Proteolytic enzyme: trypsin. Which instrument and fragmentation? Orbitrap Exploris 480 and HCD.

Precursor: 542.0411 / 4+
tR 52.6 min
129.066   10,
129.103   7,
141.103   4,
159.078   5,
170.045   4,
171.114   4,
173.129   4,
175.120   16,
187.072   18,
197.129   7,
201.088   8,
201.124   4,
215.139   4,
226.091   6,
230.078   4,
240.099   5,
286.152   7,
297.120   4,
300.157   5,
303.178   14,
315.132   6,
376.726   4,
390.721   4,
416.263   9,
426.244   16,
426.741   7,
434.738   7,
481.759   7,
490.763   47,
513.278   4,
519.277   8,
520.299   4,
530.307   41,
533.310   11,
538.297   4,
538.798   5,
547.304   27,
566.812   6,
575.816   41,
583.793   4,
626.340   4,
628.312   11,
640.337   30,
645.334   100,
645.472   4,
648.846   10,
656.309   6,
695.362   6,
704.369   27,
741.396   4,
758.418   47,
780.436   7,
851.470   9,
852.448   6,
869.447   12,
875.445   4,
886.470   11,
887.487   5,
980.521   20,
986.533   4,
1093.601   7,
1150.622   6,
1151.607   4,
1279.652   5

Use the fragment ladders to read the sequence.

The precursor m/z of 542.0411 at charge 4+ translates to a neutral mass of 2164.135 Da.

y ladder (C-terminus first), start = water + proton (19.018):
y1 175.120: +156.102 = R
y2 303.178: +128.058 = Q
y3 416.263: +113.085 = L/I
y4 530.307: +114.044 = N
y5 645.334: +115.027 = D
y6 758.418: +113.084 = L/I
y7 886.470: +128.052 = Q
MH+ - last y ion: 1278.67 = a gap, left open

b series, read from the N-terminus, starting from a proton (1.007):
b(n) 780.436: +779.429 = a gap, left open
b(n) 851.470: +71.034 = A
b(n) 980.521: +129.051 = E
b(n) 1093.601: +113.080 = L/I
b(n) 1150.622: +57.021 = G
b(n) 1279.652: +129.030 = E

These singly charged ions give only part of the sequence: [779.429]AELGEQLDNLQR. I and L are not distinguished.

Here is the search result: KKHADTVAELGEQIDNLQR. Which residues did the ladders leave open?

779.429 Da is KKHADTV, whose residues add up to 779.429.
Calculated mass 2164.124 Da; observed 2164.135 Da.

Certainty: 99%
Peak labels: y5 at 645.334, b9++ at 490.763, y6 at 758.418, y4 at 530.307, b11++ at 575.816, b12++ at 640.337, b13++ at 704.369, b10++ at 547.304, b9 at 980.521, AD internal at 187.072, b8++ at 426.244, y1 at 175.120, y2 at 303.178, y7-NH3 at 869.447, y5-NH3 at 628.312, y7 at 886.470, y3 at 416.263, b8 at 851.470, AE internal at 201.088, b2++ at 129.103, b7 at 780.436, b9-H2O++ at 481.759, b10 at 1093.601, y7-H2O++ at 434.738, y2-NH3 at 286.152, b13-H2O++ at 695.362, b11-H2O++ at 566.812, b11 at 1150.622, GEQ internal at 315.132, AD-CO internal at 159.078, b10-NH3++ at 538.798, b12 at 1279.652, VAE internal at 300.157, b10-H2O++ at 538.297, TV internal at 201.124, TV-CO internal at 173.129, VA internal at 171.114, b7++ at 390.721, b16++ at 875.445, y4-NH3 at 513.278, DN internal at 230.078, y6-NH3 at 741.396, GEQ-H2O internal at 297.120